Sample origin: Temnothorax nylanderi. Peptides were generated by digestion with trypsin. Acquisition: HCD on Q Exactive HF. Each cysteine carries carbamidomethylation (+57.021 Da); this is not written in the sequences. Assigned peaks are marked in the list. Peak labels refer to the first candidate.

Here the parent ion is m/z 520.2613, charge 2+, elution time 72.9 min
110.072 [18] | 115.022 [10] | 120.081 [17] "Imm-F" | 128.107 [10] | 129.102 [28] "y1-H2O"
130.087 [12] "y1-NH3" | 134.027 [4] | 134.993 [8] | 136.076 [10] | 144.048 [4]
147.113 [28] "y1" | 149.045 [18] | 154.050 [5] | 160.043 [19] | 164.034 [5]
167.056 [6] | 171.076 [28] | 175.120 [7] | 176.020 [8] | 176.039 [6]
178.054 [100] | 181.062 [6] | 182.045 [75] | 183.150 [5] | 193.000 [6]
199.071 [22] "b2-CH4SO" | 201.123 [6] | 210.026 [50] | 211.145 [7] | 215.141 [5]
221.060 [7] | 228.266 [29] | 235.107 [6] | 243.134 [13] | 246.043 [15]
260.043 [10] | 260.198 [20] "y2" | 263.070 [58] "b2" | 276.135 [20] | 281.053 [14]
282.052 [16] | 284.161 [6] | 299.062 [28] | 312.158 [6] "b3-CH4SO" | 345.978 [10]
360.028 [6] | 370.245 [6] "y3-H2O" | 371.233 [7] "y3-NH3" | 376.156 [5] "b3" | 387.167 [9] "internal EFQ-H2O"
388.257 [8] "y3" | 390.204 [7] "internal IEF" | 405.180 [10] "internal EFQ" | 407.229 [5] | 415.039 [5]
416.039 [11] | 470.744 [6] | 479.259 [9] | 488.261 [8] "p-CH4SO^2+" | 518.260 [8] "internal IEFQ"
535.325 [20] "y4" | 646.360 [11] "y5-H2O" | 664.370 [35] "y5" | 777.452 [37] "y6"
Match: DM[+15.9949]IEFQLK - confident, 99%
Formula: C46H74N10O15S; Calculated mass: 1038.5056 Da; Share of listed intensity explained: 36%; Backbone bonds with an ion: 6 of 7; Precursor neutral mass: 1038.508 Da